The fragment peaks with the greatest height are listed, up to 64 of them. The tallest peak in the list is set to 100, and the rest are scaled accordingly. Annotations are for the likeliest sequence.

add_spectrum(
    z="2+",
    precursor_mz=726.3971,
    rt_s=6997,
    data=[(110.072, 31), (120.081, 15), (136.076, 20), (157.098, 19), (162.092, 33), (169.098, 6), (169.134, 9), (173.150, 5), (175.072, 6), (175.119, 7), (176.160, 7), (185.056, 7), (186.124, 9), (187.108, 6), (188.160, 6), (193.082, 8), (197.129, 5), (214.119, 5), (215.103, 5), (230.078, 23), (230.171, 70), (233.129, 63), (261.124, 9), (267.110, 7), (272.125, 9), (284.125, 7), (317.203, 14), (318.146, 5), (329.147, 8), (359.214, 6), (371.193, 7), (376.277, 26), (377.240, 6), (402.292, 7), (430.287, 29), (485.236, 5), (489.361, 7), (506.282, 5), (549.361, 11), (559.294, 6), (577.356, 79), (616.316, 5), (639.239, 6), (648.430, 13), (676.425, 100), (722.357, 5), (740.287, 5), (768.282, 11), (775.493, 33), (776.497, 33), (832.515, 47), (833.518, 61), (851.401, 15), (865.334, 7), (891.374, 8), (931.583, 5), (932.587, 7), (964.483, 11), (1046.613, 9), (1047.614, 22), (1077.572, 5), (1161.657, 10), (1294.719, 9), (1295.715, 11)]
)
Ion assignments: 193.082 -> y2 +SS, 317.203 -> b1 +[TMT6plex]-S, 430.287 -> b2 +L, 577.356 -> b3 +F, 676.425 -> b4 +V, 775.493 -> b5 +V, 832.515 -> b6 +G, 931.583 -> b7 +V, 1046.613 -> b8 +D, 175.072 -> y2-H2O, 402.292 -> a2, 549.361 -> a3, 648.430 -> a4, 272.125 -> int GVD, 329.147 -> int VDN, 371.193 -> int VGVD, 120.081 -> immonium F, 230.171 -> whole tag, 776.497 -> b5+i
ID: [TMT6plex]-SLFVVGVDNVSS, almost certain, 99%
Mods: a TMT 6/10/11-plex tag on the N-terminus
Chemical formula: C62[13C]4H107N14[15N]O21
Cleavages seen: 9 of 11
Species: Saccharomyces cerevisiae
Residues whose order the peaks leave open: N9-V10

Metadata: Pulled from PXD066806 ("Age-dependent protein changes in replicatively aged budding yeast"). The sample was taken from Saccharomyces cerevisiae. The sample: strain: BY4743 (diploid); material: isolated nuclei. enzyme=trypsin. Spectra were acquired on Q Exactive.